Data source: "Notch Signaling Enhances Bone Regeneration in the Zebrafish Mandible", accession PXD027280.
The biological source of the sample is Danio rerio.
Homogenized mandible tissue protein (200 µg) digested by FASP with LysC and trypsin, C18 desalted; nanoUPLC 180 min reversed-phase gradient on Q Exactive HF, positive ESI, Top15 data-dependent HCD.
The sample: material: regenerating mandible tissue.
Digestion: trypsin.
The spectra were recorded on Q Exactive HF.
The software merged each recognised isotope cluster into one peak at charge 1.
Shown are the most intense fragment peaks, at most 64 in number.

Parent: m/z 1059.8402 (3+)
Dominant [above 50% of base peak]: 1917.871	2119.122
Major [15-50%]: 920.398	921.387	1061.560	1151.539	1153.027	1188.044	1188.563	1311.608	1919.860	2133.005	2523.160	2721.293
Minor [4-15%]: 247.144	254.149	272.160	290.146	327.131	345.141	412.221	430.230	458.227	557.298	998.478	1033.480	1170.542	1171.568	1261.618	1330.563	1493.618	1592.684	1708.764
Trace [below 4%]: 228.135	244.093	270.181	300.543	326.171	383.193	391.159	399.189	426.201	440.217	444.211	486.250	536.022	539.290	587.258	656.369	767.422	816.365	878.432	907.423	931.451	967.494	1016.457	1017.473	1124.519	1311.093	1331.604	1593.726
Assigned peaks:
244.093	internal AGD
254.149	internal TGI-H2O
270.181	internal GIV
272.160	internal TGI
290.146	y2
326.171	internal PID
327.131	b4-H2O
345.141	b4
391.159	internal FAGD
430.230	a5
440.217	b5-H2O
458.227	b5
539.290	b6-H2O
557.298	b6
656.369	b7
920.398	y7
1016.457	y8-NH3
1033.480	y8
1170.542	y9
1188.044	y20^2+
1311.093	y22^2+
1330.563	y10
1493.618	y11
1592.684	y12
1917.871	y15
What it could be:
1. GETGIVVFAGDTLPIDVYC(+57.02)HLPIMC(+57.02)EDR, 90%
Elemental formula: C139H217N35O44S3
Monoisotopic mass: 3176.4981 Da
Precursor mass error: +0.2 ppm
Bond coverage: 13 of 27
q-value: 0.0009